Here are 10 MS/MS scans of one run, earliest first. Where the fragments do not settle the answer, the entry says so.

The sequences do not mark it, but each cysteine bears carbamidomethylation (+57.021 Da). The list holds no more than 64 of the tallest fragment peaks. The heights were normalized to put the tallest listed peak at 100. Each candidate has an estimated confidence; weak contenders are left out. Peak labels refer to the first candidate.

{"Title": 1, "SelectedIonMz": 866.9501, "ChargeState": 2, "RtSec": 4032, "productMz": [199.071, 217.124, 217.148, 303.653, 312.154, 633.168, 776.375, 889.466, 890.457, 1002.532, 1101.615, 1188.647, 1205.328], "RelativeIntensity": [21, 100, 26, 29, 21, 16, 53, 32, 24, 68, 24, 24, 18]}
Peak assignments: 776.38 = y7, 889.47 = y8, 1002.53 = y9, 1101.62 = y10, 1188.65 = y11, 199.07 = b2-H2O, 312.15 = b3-H2O
Putative peptide: ESLSQSVILAQETAEK (90%)
Modified residues: none; Formula: C73H125N19O29

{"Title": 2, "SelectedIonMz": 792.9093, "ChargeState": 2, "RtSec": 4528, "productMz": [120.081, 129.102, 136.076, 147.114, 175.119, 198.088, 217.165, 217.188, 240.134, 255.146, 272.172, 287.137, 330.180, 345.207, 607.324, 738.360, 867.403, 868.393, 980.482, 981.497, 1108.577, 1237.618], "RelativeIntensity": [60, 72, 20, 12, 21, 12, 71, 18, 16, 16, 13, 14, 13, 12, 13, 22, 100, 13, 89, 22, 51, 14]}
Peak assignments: 175.12 = y1, 272.17 = y2, 607.32 = y5, 738.36 = y6, 867.40 = y7, 980.48 = y8, 1108.58 = y9, 1237.62 = y10, 255.15 = y2-NH3, 330.18 = b3-H2O, 120.08 = imm. F
Putative peptide: LSFEKIEMFSTPR (99%)
Modified residues: none; Formula: C72H113N17O21S

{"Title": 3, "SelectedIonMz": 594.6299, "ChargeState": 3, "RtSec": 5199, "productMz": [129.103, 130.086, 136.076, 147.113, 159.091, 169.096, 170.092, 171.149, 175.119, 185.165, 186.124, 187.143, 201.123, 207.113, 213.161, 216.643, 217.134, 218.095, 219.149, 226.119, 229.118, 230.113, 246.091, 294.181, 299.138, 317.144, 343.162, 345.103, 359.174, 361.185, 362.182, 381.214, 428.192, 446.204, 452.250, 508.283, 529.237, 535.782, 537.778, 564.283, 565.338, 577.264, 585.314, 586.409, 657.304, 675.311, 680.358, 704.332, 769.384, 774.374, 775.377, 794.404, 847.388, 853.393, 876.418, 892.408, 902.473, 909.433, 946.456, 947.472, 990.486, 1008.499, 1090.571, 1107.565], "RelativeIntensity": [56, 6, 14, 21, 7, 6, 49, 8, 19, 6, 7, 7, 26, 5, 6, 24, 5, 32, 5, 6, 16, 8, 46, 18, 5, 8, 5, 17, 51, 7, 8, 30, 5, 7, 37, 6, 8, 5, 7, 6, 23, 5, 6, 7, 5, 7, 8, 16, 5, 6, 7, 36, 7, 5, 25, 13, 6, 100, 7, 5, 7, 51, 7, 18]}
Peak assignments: 147.11 = y1, 294.18 = y2, 381.21 = y3, 452.25 = y4, 565.34 = y5, 680.36 = y6, 794.40 = y7, 909.43 = y8, 1008.50 = y9, 1107.57 = y10, 246.09 = b2, 359.17 = b3, 446.20 = b4, 675.31 = b6, 774.37 = b7, 129.10 = y1-H2O, 130.09 = y1-NH3, 892.41 = y8-NH3, 990.49 = y9-H2O, 428.19 = b4-H2O, 529.24 = b5-H2O, 657.30 = b6-H2O, 218.10 = a2, 201.12 = internal-IS, 229.12 = internal-DL, 230.11 = internal-TQ, 317.14 = internal-STQ, 343.16 = internal-NDL, 345.10 = internal-DND
Putative peptide: NMISTQVVDNDLASFK (99%)
Modified residues: none; Formula: C76H124N20O27S

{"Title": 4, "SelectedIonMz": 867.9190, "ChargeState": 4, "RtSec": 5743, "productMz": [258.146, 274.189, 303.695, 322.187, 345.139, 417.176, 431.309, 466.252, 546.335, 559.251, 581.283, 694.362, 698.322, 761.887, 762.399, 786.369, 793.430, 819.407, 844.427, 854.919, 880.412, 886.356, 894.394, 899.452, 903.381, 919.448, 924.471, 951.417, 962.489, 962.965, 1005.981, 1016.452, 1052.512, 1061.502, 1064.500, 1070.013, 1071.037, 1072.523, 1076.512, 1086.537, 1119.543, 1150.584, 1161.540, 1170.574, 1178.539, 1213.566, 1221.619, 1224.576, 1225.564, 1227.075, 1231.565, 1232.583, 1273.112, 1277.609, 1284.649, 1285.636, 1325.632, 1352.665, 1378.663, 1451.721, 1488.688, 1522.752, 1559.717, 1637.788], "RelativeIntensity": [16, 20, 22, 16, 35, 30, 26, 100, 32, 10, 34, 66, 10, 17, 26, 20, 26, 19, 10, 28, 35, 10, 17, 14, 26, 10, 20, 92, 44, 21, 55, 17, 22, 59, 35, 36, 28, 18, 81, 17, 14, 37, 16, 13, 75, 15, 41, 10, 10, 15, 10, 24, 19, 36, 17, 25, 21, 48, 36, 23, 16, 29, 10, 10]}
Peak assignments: 431.31 = y3, 546.34 = y4, 762.40 = y6, 1150.58 = y10, 1221.62 = y11, 1352.67 = y12, 1451.72 = y13, 1522.75 = y14, 761.89 = y14^2+, 1637.79 = y15, 819.41 = y15^2+, 854.92 = y16^2+, 1005.98 = y19^2+, 1070.01 = y20^2+, 1119.54 = y21^2+, 1227.08 = y23^2+, 345.14 = b3, 903.38 = b9, 1016.45 = b10, 1231.57 = b12, 1061.50 = y20-NH3^2+, 1161.54 = y22-NH3^2+, 886.36 = b9-NH3, 417.18 = internal-PGFD, 559.25 = internal-PGFDAA
Putative peptide: TENPGFDAALNTVQSSQADAVMAGMSITDDRKK (99%)
Modified residues: none; Formula: C143H234N42O54S2
Probably co-isolated: ALHDNFSIKEGLMTTIHAYTGDQMVLDGPHR, charge 4, m/z 867.68; its peaks: 322.19 = b3, 466.25 = y4, 694.36 = y6, 698.32 = b6, 793.43 = y7, 924.47 = y8, 1224.58 = y11, 1488.69 = y13, 1559.72 = y14

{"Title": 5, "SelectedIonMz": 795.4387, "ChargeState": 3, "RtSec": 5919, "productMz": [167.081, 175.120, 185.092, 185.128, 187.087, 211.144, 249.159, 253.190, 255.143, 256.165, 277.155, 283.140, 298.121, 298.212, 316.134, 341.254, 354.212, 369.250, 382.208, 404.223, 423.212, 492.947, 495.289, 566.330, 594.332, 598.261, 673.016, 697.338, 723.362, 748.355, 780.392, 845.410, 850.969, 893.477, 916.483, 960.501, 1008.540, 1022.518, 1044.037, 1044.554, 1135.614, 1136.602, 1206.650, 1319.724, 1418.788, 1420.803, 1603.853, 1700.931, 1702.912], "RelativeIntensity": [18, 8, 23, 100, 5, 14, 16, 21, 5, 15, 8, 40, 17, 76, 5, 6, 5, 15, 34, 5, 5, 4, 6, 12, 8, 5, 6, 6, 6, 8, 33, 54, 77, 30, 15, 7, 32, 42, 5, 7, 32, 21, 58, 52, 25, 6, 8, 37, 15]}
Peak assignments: 175.12 = y1, 594.33 = y4, 780.39 = y6, 893.48 = y7, 1022.52 = y8, 1135.61 = y9, 1206.65 = y10, 1319.72 = y11, 1418.79 = y12, 1603.85 = y14, 1700.93 = y15, 850.97 = y15^2+, 916.48 = y16^2+, 1008.54 = y18^2+, 1044.04 = y19^2+, 185.13 = b2, 298.21 = b3, 369.25 = b4, 341.25 = a4, 167.08 = internal-PS-H2O, 185.09 = internal-PS, 256.17 = internal-ALA, 283.14 = internal-PGQ, 298.12 = internal-PSM-H2O, 316.13 = internal-PSM, 382.21 = internal-PGQV, 495.29 = internal-PGQVI, 566.33 = internal-PGQVIA, 598.26 = internal-PSMPGQ
Putative peptide: LALAPSMPGQVIALELGEKQYR (99%)
Modified residues: none; Formula: C107H178N28O31S

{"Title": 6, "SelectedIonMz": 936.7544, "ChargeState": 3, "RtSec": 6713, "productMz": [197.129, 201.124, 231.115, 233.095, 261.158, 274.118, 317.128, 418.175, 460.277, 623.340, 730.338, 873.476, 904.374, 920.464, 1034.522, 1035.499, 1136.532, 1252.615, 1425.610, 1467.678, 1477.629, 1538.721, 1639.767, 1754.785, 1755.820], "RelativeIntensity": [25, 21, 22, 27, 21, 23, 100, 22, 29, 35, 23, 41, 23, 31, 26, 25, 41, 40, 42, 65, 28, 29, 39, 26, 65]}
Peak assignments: 460.28 = y4, 623.34 = y5, 873.48 = y7, 1252.62 = y10, 1538.72 = y13, 1639.77 = y14, 317.13 = b3, 418.18 = b4, 1136.53 = y19-H2O^2+, 233.10 = internal-MT, 274.12 = internal-SW
Putative peptide: NAMTTDFSWDTASQSYEHLYKELA (90%)
Modified residues: none; Formula: C124H178N30O43S

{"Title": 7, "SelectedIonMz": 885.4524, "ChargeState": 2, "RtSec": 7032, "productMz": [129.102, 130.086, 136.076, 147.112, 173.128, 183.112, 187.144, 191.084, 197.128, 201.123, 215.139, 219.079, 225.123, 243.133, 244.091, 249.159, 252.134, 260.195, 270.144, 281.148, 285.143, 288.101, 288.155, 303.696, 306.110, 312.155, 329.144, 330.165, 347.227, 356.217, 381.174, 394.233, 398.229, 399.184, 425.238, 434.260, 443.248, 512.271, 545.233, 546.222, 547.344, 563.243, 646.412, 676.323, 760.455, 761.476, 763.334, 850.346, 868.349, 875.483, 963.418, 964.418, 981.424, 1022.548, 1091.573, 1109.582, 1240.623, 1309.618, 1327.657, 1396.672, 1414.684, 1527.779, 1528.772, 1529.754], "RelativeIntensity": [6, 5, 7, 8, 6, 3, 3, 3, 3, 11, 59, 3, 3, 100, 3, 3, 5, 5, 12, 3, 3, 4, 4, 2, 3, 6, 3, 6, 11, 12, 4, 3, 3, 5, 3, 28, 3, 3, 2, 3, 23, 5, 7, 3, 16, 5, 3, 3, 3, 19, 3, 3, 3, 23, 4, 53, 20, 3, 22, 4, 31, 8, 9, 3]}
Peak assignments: 147.11 = y1, 260.20 = y2, 347.23 = y3, 434.26 = y4, 547.34 = y5, 646.41 = y6, 760.46 = y7, 875.48 = y8, 1022.55 = y9, 1109.58 = y10, 1240.62 = y11, 1327.66 = y12, 1414.68 = y13, 1527.78 = y14, 243.13 = b2, 356.22 = b3, 443.25 = b4, 129.10 = y1-H2O, 130.09 = y1-NH3, 1091.57 = y10-H2O, 1396.67 = y13-H2O, 225.12 = b2-H2O, 425.24 = b4-H2O, 512.27 = b5-H2O, 215.14 = a2, 173.13 = internal-LS-CO, 183.11 = internal-LS-H2O, 191.08 = internal-SM-CO, 201.12 = internal-LS, 219.08 = internal-SM, 270.14 = internal-LSS-H2O, 288.10 = internal-SSM-H2O, 288.16 = internal-LSS, 306.11 = internal-SSM, 312.16 = internal-ELS-H2O, 329.14 = internal-DNV, 330.17 = internal-ELS, 1528.77 = y14 M+1
Putative peptide: LELSSMSFDNVLSSLK (99%)
Modified residues: none; Formula: C77H128N18O27S

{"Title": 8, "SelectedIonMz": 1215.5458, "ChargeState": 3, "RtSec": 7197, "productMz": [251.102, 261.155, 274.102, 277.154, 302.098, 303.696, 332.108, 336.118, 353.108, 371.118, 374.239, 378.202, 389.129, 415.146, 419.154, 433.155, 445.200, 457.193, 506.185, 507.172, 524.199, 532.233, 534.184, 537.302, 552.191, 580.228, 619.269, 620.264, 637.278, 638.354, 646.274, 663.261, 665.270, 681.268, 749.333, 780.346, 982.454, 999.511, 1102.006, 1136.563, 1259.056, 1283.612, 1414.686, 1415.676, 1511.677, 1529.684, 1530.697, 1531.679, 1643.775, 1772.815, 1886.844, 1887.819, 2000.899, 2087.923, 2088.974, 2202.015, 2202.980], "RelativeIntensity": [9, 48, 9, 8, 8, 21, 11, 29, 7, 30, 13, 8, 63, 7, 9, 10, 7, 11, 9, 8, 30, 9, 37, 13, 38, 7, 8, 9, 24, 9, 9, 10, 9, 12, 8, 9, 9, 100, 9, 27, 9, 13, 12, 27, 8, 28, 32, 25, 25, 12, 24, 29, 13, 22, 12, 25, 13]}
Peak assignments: 261.16 = y2, 374.24 = y3, 537.30 = y4, 638.35 = y5, 999.51 = y8, 1136.56 = y9, 1414.69 = y11, 1529.68 = y12, 1886.84 = y15, 274.10 = b3, 389.13 = b4, 552.19 = b5, 665.27 = b6, 1511.68 = y12-H2O, 371.12 = b4-H2O, 534.18 = b5-H2O, 524.20 = a5, 637.28 = a6, 277.15 = internal-YI, 302.10 = internal-EGD, 332.11 = internal-DTD, 336.12 = internal-GDY, 378.20 = internal-YIT, 433.16 = internal-TDTD, 1530.70 = y12 M+1
Putative peptide: SEGDYITFTDTDVNSLDEIDMFHPTYTYINK (90%)
Modified residues: none; Formula: C162H234N36O58S

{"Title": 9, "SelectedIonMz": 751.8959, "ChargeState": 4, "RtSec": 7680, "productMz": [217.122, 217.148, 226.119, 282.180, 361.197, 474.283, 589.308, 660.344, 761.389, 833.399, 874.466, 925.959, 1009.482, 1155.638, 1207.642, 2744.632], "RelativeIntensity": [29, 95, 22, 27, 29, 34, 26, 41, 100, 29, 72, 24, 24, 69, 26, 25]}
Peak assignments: 361.20 = y2, 474.28 = y3, 589.31 = y4, 660.34 = y5, 761.39 = y6, 874.47 = y7, 1155.64 = y10, 833.40 = b14^2+, 282.18 = internal-LAP
Putative peptide: IMREEFDKIGAVEM[Oxidation]LAPALLTADLWR (50%); else IM[Oxidation]REEFDKIGAVEMLAPALLTADLWR (35%)

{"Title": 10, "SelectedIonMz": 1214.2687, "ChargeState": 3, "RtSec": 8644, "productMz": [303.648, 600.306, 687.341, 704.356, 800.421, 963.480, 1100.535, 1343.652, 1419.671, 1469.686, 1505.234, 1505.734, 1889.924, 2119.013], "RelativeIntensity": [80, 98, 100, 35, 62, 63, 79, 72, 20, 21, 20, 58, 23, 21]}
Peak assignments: 600.31 = y5, 687.34 = y6, 800.42 = y7, 963.48 = y8, 1100.54 = y9, 1343.65 = y12, 1889.92 = y17, 2119.01 = y19, 1419.67 = y26^2+, 704.36 = b7
Putative peptide: VTDFGIAVAFAETSLTQTNSMLGSVHYLSPEQAR (90%)
Modified residues: none; Formula: C160H250N42O53S

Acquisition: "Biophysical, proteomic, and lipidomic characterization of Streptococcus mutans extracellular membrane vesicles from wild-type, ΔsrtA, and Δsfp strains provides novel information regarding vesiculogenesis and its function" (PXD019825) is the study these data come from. The sample originates from Streptococcus mutans serotype C. Sample details: material: cytoplasmic membrane; medium: Terleckyj defined medium; genotype: sfp deletion. Proteolytic enzyme: trypsin. Spectrometer: Q Exactive HF.